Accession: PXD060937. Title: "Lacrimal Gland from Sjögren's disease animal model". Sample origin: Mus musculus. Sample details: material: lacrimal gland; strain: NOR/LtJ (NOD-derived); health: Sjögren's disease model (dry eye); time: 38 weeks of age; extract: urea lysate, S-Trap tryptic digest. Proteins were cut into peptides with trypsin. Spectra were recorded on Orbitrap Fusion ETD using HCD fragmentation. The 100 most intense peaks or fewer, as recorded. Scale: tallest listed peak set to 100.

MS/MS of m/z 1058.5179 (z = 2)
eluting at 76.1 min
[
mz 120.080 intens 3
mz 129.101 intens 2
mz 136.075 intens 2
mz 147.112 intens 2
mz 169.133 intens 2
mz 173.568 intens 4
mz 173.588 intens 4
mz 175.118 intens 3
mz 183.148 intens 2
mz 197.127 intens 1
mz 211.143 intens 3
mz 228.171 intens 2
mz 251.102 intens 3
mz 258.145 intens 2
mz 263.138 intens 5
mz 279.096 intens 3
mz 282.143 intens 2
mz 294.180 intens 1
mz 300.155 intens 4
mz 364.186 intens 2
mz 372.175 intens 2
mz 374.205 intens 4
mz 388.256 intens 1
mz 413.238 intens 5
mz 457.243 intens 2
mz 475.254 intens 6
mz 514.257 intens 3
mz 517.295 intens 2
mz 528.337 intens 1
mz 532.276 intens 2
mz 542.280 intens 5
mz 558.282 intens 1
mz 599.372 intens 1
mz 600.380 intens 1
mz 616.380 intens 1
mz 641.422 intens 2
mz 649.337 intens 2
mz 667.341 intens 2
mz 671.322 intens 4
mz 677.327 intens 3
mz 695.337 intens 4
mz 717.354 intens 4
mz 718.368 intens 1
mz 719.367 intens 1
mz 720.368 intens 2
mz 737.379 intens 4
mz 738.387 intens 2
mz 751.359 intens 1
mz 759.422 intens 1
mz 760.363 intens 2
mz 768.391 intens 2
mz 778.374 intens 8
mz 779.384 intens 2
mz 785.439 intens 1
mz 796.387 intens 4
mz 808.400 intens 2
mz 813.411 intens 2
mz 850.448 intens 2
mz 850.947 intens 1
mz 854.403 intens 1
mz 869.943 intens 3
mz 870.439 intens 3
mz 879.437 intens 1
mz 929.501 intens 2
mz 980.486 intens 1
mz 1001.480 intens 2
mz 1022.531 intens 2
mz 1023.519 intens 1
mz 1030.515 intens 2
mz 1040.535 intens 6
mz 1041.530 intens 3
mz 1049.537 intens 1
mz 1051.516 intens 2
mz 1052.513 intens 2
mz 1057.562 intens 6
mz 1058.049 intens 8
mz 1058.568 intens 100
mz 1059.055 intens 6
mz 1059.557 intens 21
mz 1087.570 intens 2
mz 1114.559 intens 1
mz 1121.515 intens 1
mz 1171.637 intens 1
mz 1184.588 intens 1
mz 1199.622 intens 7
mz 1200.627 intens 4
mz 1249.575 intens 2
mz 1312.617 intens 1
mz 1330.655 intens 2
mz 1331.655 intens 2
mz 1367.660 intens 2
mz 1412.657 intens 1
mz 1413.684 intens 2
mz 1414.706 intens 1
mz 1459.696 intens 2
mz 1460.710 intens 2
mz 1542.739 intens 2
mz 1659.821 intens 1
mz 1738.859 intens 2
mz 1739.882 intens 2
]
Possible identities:
1) DYVPVEGELLFHPGETWK, 99%
Intensity explained: 11% | Cleavages seen: 10 of 17 | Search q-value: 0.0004 | Protein match: Integrin beta-4 (Itgb4, A2A863) | Residues: 1040-1057 | Order taken from the database: D1-Y2, P4-V5, E8-L9, P13-W17
Ions assigned:
147.112 y1
717.354 y6
854.403 y7
1001.480 y8
1114.559 y9
1413.684 y12
1542.739 y13
1738.859 y15
869.943 y15++
279.096 b2
760.363 b7
129.101 y1-H2O
768.391 b14-H2O++
251.102 a2
1049.537 parent-H2O++
120.080 imm. F
136.075 imm. Y
870.439 y15++ M+1